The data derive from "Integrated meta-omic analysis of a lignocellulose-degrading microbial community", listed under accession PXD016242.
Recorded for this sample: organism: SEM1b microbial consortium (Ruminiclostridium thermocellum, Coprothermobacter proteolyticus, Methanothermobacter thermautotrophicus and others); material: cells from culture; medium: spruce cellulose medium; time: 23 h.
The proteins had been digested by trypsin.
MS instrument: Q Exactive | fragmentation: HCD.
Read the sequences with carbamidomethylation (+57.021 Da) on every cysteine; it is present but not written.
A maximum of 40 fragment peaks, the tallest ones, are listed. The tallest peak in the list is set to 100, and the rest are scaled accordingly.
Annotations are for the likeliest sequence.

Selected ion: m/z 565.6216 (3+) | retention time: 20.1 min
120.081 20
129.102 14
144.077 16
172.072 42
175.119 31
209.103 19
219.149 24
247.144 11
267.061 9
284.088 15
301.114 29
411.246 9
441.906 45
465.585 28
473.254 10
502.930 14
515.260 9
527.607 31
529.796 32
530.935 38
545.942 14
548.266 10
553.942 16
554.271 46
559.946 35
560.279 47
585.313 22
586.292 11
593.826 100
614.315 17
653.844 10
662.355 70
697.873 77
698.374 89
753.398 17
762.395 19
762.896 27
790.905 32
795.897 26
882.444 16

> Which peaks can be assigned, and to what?
y1+ = 175.119 | y7++ = 473.254 | y8++ = 529.796 | y9++ = 593.826 | y10++ = 662.355 | y11++ = 697.873 | y11+++ = 465.585 | y12++ = 762.395 | y13++ = 790.905 | y13+++ = 527.607 | b2+ = 172.072 | b3+ = 301.114 | y4-NH3+ = 614.315 | y9-NH3++ = 585.313 | y10-NH3++ = 653.844 | b3-NH3+ = 284.088 | a2+ = 144.077 | parent-NH3+++ = 559.946 | internal AH = 209.103 | parent-NH3+++ isotope = 560.279 | y11++ isotope = 698.374 | y12++ isotope = 762.896

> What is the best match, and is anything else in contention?
NGEAHQLNSLWNRR
Match probability: 0.99